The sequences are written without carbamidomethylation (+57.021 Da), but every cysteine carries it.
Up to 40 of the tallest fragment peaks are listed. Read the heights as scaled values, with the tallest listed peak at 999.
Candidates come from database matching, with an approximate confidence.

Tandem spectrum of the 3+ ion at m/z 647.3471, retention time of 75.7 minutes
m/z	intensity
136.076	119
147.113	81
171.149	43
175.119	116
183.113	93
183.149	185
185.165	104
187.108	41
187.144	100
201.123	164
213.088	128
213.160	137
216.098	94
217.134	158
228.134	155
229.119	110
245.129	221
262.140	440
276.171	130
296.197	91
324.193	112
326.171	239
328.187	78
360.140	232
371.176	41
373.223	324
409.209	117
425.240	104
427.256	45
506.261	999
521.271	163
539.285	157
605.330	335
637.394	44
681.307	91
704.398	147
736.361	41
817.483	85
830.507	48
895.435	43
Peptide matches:
1. [Gln->pyro-Glu]-QVINTCPIDVLVVPFKD (0.99)
Mods: cyclisation to pyroglutamate on the N-terminus
Molecular formula: C89H142N20O26S
Monoisotopic mass: 1939.0125 Da
Mass error: +3.6 ppm
Matched intensity: 81%
Bond coverage: 8 of 16
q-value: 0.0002
Measured neutral mass: 1939.019 Da
Residues whose order the peaks leave open: Q1-I3, N4-T5, C6-V10, K16-D17
Interpreted peaks:
183.113: a2
185.165: internal VI-CO
201.123: internal ID-CO
213.160: internal VI
216.098: internal NT
217.134: internal PF-CO
228.134: internal IN
229.119: internal ID
245.129: internal PF
262.140: y2
276.171: internal FK
296.197: a3
324.193: b3
326.171: internal PID
328.187: internal IDV
371.176: internal CPI
373.223: internal PFK
409.209: y3
425.240: internal PIDV
427.256: internal DVLV
506.261: y4
521.271: b5-H2O
539.285: b5
605.330: y5
637.394: internal PIDVLV
681.307: b6-H2O
704.398: y6
817.483: y7

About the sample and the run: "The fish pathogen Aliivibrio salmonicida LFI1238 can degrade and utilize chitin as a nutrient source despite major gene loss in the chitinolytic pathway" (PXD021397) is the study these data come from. The biological source of the sample is Aliivibrio salmonicida LFI1238. Sample conditions: strain: LFI1238; medium: minimal medium with 1% beta-chitin as sole carbon source; time: mid-exponential phase. The sample was digested using trypsin. Spectra from Q Exactive, fragmentation method HCD.